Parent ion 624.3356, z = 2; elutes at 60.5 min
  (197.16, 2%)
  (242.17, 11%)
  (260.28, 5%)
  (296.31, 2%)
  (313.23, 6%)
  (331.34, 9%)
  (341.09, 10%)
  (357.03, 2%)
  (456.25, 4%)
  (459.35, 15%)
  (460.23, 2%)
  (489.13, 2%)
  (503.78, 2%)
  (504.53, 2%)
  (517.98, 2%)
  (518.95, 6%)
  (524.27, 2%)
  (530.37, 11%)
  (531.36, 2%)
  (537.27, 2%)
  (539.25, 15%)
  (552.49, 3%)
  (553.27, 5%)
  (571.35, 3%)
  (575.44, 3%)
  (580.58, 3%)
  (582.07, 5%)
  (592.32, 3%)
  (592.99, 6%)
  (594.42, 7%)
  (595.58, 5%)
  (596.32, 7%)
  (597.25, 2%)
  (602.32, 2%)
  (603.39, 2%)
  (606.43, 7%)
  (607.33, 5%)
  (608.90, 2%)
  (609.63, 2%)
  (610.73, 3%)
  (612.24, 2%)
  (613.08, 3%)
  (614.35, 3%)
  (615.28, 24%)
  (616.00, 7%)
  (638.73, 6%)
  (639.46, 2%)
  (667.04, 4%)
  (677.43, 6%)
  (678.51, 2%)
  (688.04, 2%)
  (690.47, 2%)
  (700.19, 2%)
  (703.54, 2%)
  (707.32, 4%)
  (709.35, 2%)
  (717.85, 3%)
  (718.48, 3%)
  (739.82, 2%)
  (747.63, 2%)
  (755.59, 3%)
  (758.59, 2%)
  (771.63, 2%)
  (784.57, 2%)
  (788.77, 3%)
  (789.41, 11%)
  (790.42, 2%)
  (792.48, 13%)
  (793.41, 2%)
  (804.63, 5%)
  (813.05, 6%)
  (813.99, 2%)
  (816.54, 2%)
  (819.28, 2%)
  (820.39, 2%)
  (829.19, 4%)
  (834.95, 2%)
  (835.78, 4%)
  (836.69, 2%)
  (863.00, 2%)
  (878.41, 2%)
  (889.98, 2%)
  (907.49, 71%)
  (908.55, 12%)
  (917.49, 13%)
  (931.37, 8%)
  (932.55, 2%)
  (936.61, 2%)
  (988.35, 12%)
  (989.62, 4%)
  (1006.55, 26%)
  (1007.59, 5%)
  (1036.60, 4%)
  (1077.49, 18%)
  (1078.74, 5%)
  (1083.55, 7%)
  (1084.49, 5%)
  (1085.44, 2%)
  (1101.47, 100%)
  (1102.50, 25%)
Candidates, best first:
1) GIAVDDFAQAIK: 99%
Modified residues: none | Mass error: +0.7 ppm | Cleavages seen: 10 of 11 | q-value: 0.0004 | Order not fixed by the main ion series: G1-I2
What each peak is:
b3: 242.17
y2: 260.28
y3: 331.34
b4: 341.09
b5: 456.25
y4: 459.35
y4 isotope: 460.23
y9 2+: 503.78
y5: 530.37
y5 isotope: 531.36
y10 2+: 539.25
b6-H2O: 553.27
b6: 571.35
parent-H2O 2+: 615.28
y6: 677.43
y6 isotope: 678.51
b7: 718.48
b8: 789.41
b8 isotope: 790.42
y7: 792.48
y7 isotope: 793.41
y8: 907.49
y8 isotope: 908.55
b9: 917.49
b10: 988.35
y9-NH3: 989.62
y9: 1006.55
y9 isotope: 1007.59
y10: 1077.49
b11-H2O: 1083.55
b11: 1101.47
b11 isotope: 1102.50

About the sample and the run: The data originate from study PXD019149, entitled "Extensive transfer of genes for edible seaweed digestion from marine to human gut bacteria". Derived from Bacteroides thetaiotaomicron. Cells harvested in mid-exponential phase; soluble proteome by sonication, then SDS-PAGE with 10 gel slices and trypsin digestion; nano-UPLC C18 reversed-phase on LTQ-Orbitrap. Recorded for this sample: strain: 3731. Protein digestion was performed with trypsin. The measurements used LTQ Orbitrap Classic as the mass spectrometer and CID for fragmentation. Low-resolution MS/MS; allow 0.5 m/z on fragment masses.